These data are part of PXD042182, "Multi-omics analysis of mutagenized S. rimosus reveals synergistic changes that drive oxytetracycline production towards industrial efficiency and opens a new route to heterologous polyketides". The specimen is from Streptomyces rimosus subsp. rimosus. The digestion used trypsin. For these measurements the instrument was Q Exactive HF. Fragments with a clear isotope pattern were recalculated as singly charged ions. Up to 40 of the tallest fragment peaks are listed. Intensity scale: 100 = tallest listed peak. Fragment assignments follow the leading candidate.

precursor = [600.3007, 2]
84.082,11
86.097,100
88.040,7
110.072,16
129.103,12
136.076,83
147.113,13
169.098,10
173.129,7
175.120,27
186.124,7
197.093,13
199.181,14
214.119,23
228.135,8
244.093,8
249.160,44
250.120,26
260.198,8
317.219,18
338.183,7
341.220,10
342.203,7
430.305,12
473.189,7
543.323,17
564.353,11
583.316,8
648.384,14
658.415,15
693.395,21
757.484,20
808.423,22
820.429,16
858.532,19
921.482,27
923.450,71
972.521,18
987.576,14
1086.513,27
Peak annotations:
m/z 175.120: y1
m/z 338.183: y2
m/z 564.353: y4
m/z 693.395: y5
m/z 808.423: y6
m/z 923.450: y7
m/z 1086.513: y8
m/z 249.160: a2
m/z 473.189: int(DDEL)
m/z 86.097: L/I immonium
m/z 88.040: D immonium
m/z 136.076: Y immonium
Peptide: LYDDELIYR
Certainty: 99%
Modifications: none
Bond coverage: 7 of 8
Taxon: Streptomyces rimosus
Measured neutral mass: 1198.587 Da